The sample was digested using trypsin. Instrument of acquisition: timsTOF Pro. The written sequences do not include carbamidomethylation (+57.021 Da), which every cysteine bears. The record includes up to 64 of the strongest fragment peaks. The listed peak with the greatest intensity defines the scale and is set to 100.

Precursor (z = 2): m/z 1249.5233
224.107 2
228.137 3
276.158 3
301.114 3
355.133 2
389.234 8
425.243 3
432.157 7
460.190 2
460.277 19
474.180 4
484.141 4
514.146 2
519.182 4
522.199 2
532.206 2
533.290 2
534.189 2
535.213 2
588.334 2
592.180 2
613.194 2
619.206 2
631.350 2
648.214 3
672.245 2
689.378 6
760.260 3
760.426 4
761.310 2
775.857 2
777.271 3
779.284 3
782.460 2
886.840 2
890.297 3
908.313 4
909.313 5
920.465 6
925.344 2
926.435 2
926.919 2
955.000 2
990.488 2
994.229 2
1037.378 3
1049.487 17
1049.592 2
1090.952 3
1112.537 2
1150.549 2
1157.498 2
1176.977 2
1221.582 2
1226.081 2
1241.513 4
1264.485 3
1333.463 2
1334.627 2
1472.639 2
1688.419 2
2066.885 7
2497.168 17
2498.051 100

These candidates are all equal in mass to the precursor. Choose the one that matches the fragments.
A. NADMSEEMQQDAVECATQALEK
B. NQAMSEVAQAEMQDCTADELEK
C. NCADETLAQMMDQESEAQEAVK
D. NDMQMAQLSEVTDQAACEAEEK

A = NADMSEEMQQDAVECATQALEK.

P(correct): 0.99
Marked peaks:
2498.051,precursor
460.277,y4
1049.487,y9
389.234,y3
2066.885,y18
432.157,b4
920.465,y8
689.378,y6
760.426,y7
908.313,b8
519.182,b5
301.114,b3
890.297,b8-H2O
276.158,y2
777.271,b7
1090.952,y19-NH3²⁺
760.260,b7-NH3
588.334,y5
1333.463,b12-NH3
1334.627,y12